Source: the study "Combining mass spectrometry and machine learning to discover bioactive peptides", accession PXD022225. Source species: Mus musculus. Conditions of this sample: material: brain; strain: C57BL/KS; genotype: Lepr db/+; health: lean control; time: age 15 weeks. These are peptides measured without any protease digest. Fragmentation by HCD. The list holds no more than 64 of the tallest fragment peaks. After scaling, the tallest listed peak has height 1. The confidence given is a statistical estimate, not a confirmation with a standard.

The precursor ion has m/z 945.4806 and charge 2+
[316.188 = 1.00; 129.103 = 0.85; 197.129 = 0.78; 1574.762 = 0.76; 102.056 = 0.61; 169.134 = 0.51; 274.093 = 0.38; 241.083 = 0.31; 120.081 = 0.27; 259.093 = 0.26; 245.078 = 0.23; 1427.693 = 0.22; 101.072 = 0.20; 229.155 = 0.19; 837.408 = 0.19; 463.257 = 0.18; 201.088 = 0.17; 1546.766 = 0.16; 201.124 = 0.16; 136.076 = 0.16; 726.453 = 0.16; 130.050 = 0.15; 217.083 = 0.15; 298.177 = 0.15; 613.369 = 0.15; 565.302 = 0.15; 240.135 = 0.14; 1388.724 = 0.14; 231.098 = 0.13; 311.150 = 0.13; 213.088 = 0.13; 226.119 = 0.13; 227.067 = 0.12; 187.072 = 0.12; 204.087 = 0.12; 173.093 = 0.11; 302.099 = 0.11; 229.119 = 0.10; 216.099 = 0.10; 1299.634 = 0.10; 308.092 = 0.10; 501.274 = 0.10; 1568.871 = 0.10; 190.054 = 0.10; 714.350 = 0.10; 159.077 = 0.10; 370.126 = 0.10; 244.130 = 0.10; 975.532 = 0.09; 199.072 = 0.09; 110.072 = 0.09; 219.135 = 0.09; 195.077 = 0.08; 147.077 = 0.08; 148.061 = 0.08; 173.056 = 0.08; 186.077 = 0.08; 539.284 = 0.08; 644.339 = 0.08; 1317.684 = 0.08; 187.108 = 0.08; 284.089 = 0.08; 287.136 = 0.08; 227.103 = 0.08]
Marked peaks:
219.14	y2
316.19	y3
463.26	y4
975.53	y9
1317.68	y12
1388.72	y13
159.08	b2
287.14	b3
1299.63	b12
1427.69	b14
714.35	b14++
1574.76	b15
102.06	y1-H2O
201.12	y2-H2O
298.18	y3-H2O
1546.77	a15
101.07	immonium Q
120.08	immonium F
Proposed sequence: ASQSQAQDVRVEGAFPVT - secure, 99%
Chemical formula: C80H128N24O29
Monoisotopic mass: 1888.9279 Da
Mass error: +9.9 ppm
Backbone bonds with an ion: 9 of 17
From protein: Isocitrate dehydrogenase [NAD] subunit, mitochondrial (Idh3b, Q91VA7)
Neutral mass: 1888.947 Da
Order taken from the database: A1-S2, S4-Q5, Q7-V9, R10-E12, G13-A14, V17-T18